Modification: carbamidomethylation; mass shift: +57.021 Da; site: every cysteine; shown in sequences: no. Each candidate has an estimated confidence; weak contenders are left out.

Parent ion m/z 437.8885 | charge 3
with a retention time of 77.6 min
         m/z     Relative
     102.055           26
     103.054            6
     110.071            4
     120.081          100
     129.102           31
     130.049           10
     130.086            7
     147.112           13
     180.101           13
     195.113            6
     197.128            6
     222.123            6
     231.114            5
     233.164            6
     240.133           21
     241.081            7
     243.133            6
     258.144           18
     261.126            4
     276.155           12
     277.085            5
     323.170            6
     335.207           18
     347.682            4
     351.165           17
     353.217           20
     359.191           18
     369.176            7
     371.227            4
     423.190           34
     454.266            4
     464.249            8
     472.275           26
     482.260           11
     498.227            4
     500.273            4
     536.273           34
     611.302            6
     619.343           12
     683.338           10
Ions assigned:
m/z 147.112: y1 +K
m/z 276.155: y2 +E
m/z 423.190: y3 +M(ox)
m/z 536.273: y4 +L
m/z 683.338: y5 +F
m/z 258.144: b2 +EK
m/z 371.227: b3 +L
m/z 500.273: b4 +E
m/z 129.102: y1-H2O
m/z 130.086: y1-NH3
m/z 359.191: y3-CH4SO
m/z 619.343: y5-CH4SO
m/z 240.133: b2-H2O
m/z 353.217: b3-H2O
m/z 482.260: b4-H2O
m/z 611.302: b5-H2O
m/z 102.055: a1
m/z 472.275: a4
m/z 243.133: int LE
m/z 261.126: int LM(ox)
m/z 277.085: int M(ox)E
m/z 120.081: immonium F
Top hit: EKLEEFLM(ox)EK - 0.99
Calculated mass: 1310.6428 Da | Error: +0.7 ppm | Cleavages seen: 8 of 9 | Observed mass: 1310.644 Da | Residues the ladder does not order: E1-K2

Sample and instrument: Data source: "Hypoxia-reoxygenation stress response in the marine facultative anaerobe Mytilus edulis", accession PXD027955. organism=Mytilus edulis. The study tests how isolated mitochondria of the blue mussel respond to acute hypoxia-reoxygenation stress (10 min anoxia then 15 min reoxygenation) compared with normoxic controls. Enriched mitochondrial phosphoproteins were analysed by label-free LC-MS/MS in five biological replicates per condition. Experimental condition: material: digestive gland mitochondria; extract: phosphoprotein enrichment; treatment: normoxic control. Enzymatic digestion was performed using trypsin. Acquisition instrument: Q Exactive.